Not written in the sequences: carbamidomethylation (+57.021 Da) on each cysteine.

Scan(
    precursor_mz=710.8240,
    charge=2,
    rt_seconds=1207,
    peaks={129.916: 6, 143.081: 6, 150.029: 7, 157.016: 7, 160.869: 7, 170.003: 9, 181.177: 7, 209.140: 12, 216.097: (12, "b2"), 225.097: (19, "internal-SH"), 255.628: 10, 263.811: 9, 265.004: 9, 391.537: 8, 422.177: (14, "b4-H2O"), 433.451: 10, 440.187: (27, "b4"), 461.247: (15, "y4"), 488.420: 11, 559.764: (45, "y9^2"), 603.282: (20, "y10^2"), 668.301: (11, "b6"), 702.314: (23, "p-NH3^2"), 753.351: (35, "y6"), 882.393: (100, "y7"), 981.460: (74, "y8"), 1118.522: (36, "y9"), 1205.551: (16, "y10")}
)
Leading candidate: NTSHVEYETANR
Confidence in the match: firm
PTMs: none; Molecular formula: C58H89N19O23; Calculated mass: 1419.6379 Da; Bond coverage: 6 of 11; Protein match: Elongation factor Tu (tuf, A5FIJ9); Residues: 64-75; Protein's organism: Flavobacterium johnsoniae; Observed mass: 1419.633 Da; Order not shown by the fragments: N1-T2, Y7-E8, T9-R12

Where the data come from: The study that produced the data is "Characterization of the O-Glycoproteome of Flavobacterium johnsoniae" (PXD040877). Sample from Flavobacterium johnsoniae UW101. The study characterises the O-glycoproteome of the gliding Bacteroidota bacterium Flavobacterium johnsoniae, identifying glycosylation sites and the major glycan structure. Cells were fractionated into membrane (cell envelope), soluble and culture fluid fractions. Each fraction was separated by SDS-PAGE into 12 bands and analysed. Experimental condition: strain: UW101; extract: SDS-PAGE gel bands, trypsin digest. Protease: trypsin. Acquired on Orbitrap Fusion Lumos.